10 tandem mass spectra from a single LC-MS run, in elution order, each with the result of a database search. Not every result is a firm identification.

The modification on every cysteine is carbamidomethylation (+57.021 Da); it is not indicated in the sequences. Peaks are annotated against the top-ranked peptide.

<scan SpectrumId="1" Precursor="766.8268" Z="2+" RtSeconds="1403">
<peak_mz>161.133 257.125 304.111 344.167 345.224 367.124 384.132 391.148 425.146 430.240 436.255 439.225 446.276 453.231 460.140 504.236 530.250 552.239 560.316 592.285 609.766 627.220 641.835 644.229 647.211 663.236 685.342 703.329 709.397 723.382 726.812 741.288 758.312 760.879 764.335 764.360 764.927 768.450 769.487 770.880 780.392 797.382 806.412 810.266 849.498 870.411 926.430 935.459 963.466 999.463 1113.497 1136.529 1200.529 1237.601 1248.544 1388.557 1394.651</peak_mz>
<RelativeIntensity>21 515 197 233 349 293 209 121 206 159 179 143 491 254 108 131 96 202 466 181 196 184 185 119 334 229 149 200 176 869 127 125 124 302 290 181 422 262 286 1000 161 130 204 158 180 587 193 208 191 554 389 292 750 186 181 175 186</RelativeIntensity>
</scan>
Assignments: y3+ = 345.224; y4+ = 446.276; y5+ = 560.316; y6+ = 723.382; y7+ = 870.411; y8+ = 999.463; y9+ = 1113.497; y10+ = 1200.529; b7+ = 663.236; b8+ = 810.266; y7-CH4SO+ = 806.412; y8-CH4SO+ = 935.459; y10-CH4SO+ = 1136.529; p-NH3++ = 758.312; internal M[+15.9949]YN = 425.146
Peptide: SGGMSNEM[+15.9949]YNTVAR
Chance of being right: 0.99
Mods: oxidation on M8 | Precursor error: -0.3 ppm | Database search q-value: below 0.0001 | Order not fixed by the main ion series: S1-M4, V12-R14

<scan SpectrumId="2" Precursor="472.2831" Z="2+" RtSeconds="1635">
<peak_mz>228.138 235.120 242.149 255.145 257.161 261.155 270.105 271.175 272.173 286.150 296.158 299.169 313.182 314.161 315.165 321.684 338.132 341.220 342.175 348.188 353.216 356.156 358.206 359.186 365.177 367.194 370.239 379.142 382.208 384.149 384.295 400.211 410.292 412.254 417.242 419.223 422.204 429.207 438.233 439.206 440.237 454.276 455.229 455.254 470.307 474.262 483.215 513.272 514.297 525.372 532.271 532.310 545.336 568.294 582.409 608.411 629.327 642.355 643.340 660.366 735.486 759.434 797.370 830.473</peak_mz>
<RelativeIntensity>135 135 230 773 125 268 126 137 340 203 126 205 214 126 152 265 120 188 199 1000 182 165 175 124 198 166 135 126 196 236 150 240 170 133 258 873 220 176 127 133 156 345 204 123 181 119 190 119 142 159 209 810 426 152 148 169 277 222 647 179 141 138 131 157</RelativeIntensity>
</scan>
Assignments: y3+ = 261.155; y4+ = 348.188; y5+ = 419.223; y6+ = 532.310; y7+ = 660.366; y8+ = 759.434; y9+ = 830.473; b4+ = 412.254; y6-H2O+ = 514.297; y7-H2O+ = 642.355; y7-NH3+ = 643.340; y7-H2O++ = 321.684; internal AVQ = 299.169; internal VQL = 341.220
Peptide: LAVQLASGGK
Chance of being right: 0.99
Mods: none | Precursor error: +1.9 ppm | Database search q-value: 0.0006 | Protein: D-3-phosphoglycerate dehydrogenase 2, chloroplastic (PGDH2, O04130) | Protein positions: 419-428 | Species: Arabidopsis thaliana | Order not fixed by the main ion series: G8-K10

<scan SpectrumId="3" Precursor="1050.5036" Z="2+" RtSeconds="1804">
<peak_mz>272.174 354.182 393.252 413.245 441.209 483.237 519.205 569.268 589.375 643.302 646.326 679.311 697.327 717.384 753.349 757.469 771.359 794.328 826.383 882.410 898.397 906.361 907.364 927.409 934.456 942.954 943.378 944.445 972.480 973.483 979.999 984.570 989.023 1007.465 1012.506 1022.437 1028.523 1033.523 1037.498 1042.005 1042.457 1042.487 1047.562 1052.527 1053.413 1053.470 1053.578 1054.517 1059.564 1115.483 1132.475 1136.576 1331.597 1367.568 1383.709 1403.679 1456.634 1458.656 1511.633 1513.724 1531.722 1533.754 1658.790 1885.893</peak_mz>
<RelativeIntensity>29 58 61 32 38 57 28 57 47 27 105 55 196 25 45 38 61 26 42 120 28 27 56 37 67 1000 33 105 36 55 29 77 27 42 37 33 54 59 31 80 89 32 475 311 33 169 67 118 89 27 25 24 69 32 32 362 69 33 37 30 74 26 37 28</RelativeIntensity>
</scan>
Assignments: y3+ = 393.252; y5+ = 589.375; y13+ = 1403.679; y14+ = 1531.722; y17++ = 942.954; b4+ = 441.209; b5+ = 569.268; b6+ = 697.327; b12+ = 1367.568; b14+ = 1511.633; y14-H2O+ = 1513.724; y17-NH3++ = 934.456; b6-H2O+ = 679.311; p-NH3++ = 1042.005
Peptide: SQPQQQPNDESQGSPVFVK
Chance of being right: 0.90
Mods: none | Precursor error: +0.3 ppm | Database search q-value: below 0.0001 | Order not fixed by the main ion series: S1-Q2, P3-Q4, P7-Q12, G13-S14, P15-V16, F17-K19

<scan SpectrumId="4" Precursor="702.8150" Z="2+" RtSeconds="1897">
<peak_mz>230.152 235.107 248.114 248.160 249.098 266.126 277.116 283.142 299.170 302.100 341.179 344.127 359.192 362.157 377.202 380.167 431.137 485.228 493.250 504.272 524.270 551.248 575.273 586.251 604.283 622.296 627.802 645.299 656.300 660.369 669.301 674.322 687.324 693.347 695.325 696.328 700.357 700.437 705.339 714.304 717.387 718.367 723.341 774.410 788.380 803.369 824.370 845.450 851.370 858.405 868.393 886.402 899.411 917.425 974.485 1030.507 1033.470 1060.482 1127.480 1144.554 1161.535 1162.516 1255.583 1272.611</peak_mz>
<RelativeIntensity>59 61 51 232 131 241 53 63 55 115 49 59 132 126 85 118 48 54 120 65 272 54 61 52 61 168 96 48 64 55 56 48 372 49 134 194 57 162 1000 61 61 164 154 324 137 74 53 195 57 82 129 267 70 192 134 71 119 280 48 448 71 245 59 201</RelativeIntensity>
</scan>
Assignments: y4+ = 504.272; y6+ = 660.369; y7+ = 717.387; y7++ = 359.192; y8+ = 774.410; y9+ = 845.450; y10+ = 974.485; y13++ = 645.299; b3+ = 302.100; b4+ = 431.137; y7-NH3+ = 700.357
Peptide: DEGEEAGGGVESLR
Chance of being right: 0.90
Mods: none | Precursor error: -0.7 ppm | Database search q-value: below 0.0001 | Protein: Mutator-like transposase-like protein (MQK4.25, Q9FFD3) | Protein positions: 535-548 | Species: Arabidopsis thaliana | Order not fixed by the main ion series: E2-G3, G9-V10, E11-R14

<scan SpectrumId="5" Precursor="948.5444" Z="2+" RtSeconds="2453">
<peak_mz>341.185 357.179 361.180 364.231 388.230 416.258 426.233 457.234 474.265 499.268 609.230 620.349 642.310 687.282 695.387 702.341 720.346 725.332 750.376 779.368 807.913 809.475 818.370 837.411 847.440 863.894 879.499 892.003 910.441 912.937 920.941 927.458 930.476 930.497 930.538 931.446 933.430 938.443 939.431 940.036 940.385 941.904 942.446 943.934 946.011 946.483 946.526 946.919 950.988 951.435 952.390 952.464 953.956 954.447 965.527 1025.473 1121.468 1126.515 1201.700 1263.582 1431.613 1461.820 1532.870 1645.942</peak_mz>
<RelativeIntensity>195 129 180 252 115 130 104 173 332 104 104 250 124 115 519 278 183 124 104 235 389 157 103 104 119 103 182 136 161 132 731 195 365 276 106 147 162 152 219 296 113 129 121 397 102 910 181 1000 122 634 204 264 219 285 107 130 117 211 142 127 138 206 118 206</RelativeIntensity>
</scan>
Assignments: y7+ = 695.387; y9+ = 879.499; y15+ = 1461.820; y16+ = 1532.870; y17+ = 1645.942; y18++ = 892.003; b3+ = 364.231; b6+ = 620.349; b12+ = 1201.700; p-NH3++ = 940.036
Peptide: LHLAGQGINLALPTGVGHK
Chance of being right: 0.90
Mods: none | Precursor error: +0.1 ppm | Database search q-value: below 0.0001 | Order not fixed by the main ion series: G5-Q6, G7-L10, A11-L12, P13-K19

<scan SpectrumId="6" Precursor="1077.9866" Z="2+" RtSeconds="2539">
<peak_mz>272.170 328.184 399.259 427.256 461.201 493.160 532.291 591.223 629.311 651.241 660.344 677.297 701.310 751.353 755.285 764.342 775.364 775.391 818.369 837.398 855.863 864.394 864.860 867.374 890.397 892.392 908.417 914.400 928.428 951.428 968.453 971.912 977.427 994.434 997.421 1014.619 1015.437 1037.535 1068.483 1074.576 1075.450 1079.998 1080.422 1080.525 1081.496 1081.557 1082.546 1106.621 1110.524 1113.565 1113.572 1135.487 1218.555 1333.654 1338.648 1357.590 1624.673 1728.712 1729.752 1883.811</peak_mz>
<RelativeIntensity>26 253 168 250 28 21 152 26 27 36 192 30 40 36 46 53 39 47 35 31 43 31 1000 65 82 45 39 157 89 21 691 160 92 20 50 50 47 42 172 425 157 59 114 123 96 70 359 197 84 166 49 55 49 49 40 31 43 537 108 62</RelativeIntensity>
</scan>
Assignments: y2+ = 272.170; y4+ = 532.291; y5+ = 660.344; y6+ = 775.364; y7+ = 890.397; y8+ = 977.427; y14+ = 1728.712; y14++ = 864.860; y15++ = 914.400; y16++ = 971.912; b3+ = 328.184; b4+ = 427.256; b16+ = 1883.811; y14-H2O++ = 855.863; a4+ = 399.259; internal PEM[+15.9949]NY = 651.241
Peptide: LVDVPEM[+15.9949]NYTSDDQPYPR
Chance of being right: 0.99
Mods: oxidation on M7 | Precursor error: +0.5 ppm | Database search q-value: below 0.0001 | Order not fixed by the main ion series: L1-V2, P5-T10, P15-Y16, P17-R18

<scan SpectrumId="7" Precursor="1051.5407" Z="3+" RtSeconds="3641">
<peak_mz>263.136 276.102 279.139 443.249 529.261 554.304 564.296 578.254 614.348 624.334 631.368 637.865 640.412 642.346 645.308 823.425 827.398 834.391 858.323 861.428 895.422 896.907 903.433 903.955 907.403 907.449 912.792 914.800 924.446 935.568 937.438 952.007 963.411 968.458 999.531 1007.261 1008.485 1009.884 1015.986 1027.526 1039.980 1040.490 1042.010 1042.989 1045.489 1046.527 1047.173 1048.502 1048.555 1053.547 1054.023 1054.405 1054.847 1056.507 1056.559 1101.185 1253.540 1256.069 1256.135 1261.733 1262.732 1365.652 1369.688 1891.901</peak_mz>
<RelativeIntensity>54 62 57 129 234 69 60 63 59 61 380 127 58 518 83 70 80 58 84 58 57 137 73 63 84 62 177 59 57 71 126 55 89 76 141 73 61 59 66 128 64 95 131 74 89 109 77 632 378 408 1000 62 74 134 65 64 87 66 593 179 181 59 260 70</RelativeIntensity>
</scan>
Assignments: y9+ = 935.568; y13+ = 1261.733; y13++ = 631.368; y24++ = 1256.135; b6+ = 529.261; b7+ = 642.346; b10+ = 999.531; b18+ = 1891.901; b7-H2O+ = 624.334; a7+ = 614.348; y13+ isotope = 1262.732
Peptide: IAASADIPM[+15.9949]LVCGDFNTVPASAPHTLLAVGK
Chance of being right: 0.60

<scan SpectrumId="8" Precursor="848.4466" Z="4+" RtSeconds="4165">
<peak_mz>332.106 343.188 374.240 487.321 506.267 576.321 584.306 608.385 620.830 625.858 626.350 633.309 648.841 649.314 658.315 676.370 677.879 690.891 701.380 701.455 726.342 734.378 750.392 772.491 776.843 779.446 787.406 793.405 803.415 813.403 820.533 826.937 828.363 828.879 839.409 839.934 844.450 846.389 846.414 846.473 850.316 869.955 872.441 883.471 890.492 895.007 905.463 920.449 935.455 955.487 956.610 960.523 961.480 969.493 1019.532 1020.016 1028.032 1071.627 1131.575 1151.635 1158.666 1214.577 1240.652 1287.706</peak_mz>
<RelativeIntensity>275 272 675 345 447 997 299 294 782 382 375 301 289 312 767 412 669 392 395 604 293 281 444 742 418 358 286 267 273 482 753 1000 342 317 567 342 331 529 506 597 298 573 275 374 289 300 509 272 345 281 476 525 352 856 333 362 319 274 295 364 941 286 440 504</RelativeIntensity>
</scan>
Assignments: y11++ = 648.841; y14++ = 813.403; y15++ = 869.955; y16++ = 905.463; y18++ = 1019.532; b11+ = 1240.652; b11++ = 620.830; b15++ = 826.937; b16++ = 883.471; y17-NH3++ = 961.480; y20-NH3++ = 1131.575
Peptide: KVAELTDNIQQIVEALQNSPHVEVQGDFIR
Chance of being right: 0.60

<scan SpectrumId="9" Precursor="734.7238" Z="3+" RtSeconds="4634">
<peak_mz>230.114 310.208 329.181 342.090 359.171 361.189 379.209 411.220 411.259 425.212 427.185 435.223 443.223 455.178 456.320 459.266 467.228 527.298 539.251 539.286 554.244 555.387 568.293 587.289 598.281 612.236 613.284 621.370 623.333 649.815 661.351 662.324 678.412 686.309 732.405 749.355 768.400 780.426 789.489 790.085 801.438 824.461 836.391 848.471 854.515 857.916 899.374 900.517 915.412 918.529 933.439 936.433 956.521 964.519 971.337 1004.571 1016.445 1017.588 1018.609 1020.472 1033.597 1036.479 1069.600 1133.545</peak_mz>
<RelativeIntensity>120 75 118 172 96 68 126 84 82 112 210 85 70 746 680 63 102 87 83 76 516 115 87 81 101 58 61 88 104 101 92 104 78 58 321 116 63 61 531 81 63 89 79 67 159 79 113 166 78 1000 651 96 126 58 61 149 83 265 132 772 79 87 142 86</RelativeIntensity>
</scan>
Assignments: y6+ = 662.324; y7+ = 749.355; y8+ = 836.391; y9+ = 933.439; y9++ = 467.228; y10+ = 1020.472; y11+ = 1133.545; b3+ = 230.114; b4+ = 329.181; b9+ = 956.521; b10+ = 1069.600; b8-H2O+ = 824.461; internal LISP = 411.259
Peptide: SAAVWTIINLISPSSPGAFDR
Chance of being right: 0.90
Mods: none | Precursor error: +0.7 ppm | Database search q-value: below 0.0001 | Order not fixed by the main ion series: S1-A3, W5-N9, P16-R21

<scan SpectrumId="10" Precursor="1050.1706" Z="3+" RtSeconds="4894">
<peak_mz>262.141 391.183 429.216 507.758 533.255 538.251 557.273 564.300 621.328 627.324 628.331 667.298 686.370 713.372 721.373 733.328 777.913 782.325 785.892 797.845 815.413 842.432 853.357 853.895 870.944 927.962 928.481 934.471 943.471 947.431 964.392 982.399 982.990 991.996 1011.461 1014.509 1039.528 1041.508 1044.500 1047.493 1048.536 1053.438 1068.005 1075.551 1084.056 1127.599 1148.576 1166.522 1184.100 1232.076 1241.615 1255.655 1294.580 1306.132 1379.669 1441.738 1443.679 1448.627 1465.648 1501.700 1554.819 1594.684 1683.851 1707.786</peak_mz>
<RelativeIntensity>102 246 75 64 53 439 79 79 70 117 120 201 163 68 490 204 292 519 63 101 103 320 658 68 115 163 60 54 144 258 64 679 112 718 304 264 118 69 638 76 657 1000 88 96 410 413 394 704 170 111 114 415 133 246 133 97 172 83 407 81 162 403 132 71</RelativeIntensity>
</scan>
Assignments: y2+ = 262.141; y3+ = 391.183; y4+ = 538.251; y5+ = 667.298; y6+ = 782.325; y7+ = 853.357; y8+ = 982.399; y9+ = 1053.438; y10+ = 1166.522; y11+ = 1294.580; y13+ = 1465.648; y13++ = 733.328; y14+ = 1594.684; y14++ = 797.845; y15+ = 1707.786; y16++ = 947.431; y17++ = 1011.461; y18++ = 1068.005; y21++ = 1232.076; b6+ = 686.370; b7+ = 815.413; b8+ = 943.471; b9+ = 1014.509; b9++ = 507.758; b10+ = 1127.599; b10++ = 564.300; b11+ = 1255.655; b11++ = 628.331; b12+ = 1441.738; b12++ = 721.373; b13+ = 1554.819; b13++ = 777.913; b14+ = 1683.851; b14++ = 842.432; b15++ = 870.944; b16++ = 927.962; b17++ = 991.996; b18++ = 1048.536; b19++ = 1084.056; b20++ = 1148.576; b21++ = 1184.100; b22++ = 1241.615; b23++ = 1306.132; b24++ = 1379.669; b26++ = 1501.700; y8-H2O+ = 964.392; y13-NH3+ = 1448.627; b17-H2O++ = 982.990; b18-H2O++ = 1039.528; b19-NH3++ = 1075.551; p-NH3+++ = 1044.500; internal WLE = 429.216; internal QWLE = 557.273
Peptide: KIEDSIEQAIQWLEGNQLAEADEFEDK
Chance of being right: 0.99
Mods: none | Precursor error: +0.5 ppm | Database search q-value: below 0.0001 | Order not fixed by the main ion series: K1-I6

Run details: Sample source (organism): Arabidopsis thaliana. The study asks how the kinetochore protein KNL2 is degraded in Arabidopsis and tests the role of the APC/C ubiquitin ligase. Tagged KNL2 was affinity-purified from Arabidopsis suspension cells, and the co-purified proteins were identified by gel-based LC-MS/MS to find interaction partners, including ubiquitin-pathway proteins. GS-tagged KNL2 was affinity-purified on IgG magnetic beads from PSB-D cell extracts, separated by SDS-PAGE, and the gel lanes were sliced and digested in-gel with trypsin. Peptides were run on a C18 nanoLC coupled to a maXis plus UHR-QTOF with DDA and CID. The enzyme used for digestion was trypsin. What were the spectra measured on? maXis.